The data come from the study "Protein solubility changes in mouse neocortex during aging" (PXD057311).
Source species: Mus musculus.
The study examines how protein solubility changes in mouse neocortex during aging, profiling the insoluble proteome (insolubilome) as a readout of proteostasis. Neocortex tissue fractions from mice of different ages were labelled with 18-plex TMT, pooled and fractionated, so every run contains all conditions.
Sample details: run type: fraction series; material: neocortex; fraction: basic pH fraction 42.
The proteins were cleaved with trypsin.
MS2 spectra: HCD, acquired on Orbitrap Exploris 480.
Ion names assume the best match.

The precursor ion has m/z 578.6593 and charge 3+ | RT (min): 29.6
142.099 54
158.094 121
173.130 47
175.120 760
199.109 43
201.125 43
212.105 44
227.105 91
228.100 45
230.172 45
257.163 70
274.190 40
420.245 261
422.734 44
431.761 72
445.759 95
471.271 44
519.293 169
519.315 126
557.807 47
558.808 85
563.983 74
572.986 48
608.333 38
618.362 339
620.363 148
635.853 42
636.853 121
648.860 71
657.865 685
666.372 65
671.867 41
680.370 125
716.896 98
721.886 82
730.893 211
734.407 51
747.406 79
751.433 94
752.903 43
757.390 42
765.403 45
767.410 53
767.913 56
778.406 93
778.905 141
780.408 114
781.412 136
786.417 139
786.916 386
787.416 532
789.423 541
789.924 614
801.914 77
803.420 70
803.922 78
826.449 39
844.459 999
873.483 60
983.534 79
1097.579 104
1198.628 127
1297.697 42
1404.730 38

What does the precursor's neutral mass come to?
1732.956 Da, which is the difference m/z − 1.00728 multiplied by 3.

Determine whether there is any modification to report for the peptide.
Affirmative: a TMTpro tag on the N-terminus.

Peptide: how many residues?
13 residues long.

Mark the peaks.
175.120,y1 +R
274.190,y2 +V
519.293,y5 +GST
618.362,y6 +V
747.406,y7 +E
844.459,y8 +P
422.734,y8++
557.807,y10++ +NR
657.865,y12++ +VT
420.245,b1 +[+304.2071]-D
519.315,b2 +V
620.363,b3 +T
734.407,b4 +N
445.759,b5++ +R
558.808,b7++ +PE
636.853,b9++ +VG
680.370,b10++ +S
730.893,b11++ +T
158.094,y1-NH3
257.163,y2-NH3
826.449,y8-H2O
983.534,y9-NH3
1097.579,y10-NH3
1297.697,y12-NH3
648.860,y12-H2O++
873.483,b5-NH3
721.886,b11-H2O++
572.986,prec-NH3+++
173.130,VT-CO internal
199.109,PE-CO internal
201.125,VT internal
227.105,PE internal
471.271,VTNR internal

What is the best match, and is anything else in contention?
[+304.2071]-DVTNRPEVGSTVR
Assignment confidence: 0.99

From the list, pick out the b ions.
b1, b2, b3, b4, b5, b7, b9, b10 and b11.